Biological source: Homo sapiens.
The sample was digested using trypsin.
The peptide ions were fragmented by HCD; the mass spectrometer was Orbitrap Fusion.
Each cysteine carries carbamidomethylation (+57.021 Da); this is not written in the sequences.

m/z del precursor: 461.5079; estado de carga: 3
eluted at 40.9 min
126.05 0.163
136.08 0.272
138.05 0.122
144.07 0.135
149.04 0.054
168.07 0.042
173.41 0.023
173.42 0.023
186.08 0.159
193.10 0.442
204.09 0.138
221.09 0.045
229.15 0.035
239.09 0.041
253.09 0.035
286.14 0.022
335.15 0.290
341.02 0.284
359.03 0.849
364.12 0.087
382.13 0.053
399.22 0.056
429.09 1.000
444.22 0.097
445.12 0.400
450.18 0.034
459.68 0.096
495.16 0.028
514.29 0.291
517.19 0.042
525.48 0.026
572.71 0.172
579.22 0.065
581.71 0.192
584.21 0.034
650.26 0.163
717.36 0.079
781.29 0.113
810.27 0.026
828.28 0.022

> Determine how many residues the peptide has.
Its length is 11 residues.

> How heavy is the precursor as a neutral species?
The calculation (m/z − 1.00728) × 3 returns 1381.502 Da.

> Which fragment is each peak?
335.15: y2+
450.18: y3+
579.22: y4+
650.26: y5+
781.29: y6+
459.68: y7++
517.19: y8++
581.71: y9++
221.09: b2+
572.71: y9-H2O++
584.21: b5-H2O+
193.10: a2+
364.12: EDH-H2O internal
382.13: EDH internal
136.08: imm. Y

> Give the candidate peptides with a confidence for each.
GYEDHMAEDCR (secure, 99%)

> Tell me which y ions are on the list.
y2, y3, y4, y5, y6, y7, y8 and y9.